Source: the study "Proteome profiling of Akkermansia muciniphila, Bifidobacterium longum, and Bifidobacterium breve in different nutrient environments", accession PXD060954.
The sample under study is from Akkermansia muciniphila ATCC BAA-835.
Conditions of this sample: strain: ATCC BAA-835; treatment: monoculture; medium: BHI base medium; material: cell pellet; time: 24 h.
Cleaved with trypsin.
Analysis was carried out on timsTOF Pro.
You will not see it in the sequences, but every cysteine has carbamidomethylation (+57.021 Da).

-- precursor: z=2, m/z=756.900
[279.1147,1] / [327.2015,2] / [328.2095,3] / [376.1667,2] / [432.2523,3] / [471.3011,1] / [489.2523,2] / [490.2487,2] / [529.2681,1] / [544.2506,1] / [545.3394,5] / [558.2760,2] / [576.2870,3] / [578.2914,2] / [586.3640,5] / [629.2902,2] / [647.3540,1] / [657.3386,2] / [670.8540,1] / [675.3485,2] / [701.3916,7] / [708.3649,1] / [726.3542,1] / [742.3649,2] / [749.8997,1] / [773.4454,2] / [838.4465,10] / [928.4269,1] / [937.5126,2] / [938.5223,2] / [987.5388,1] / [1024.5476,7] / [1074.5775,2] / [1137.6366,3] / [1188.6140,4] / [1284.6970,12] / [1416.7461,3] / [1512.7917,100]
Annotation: y5+ = 586.3640, y6+ = 701.3916, y7+ = 838.4465, y8+ = 937.5126, y9+ = 1024.5476, y10+ = 1137.6366, y11+ = 1284.6970, y12++ = 708.3649, b3+ = 376.1667, b4+ = 489.2523, b5+ = 576.2870, b6+ = 675.3485, b5-H2O+ = 558.2760, b6-H2O+ = 657.3386, a6+ = 647.3540, parent+ = 1512.7917
Proposed sequence: PMFLSVHDIQLGR
Confidence: 99%
Other possibilities: none close
Calculated mass: 1511.7919 Da; Bonds covered: 8 of 12; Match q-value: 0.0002; From protein: Ornithine carbamoyltransferase (arcB, B2UML6); Residues: 68-80; Stretches of unproven order: I9-R13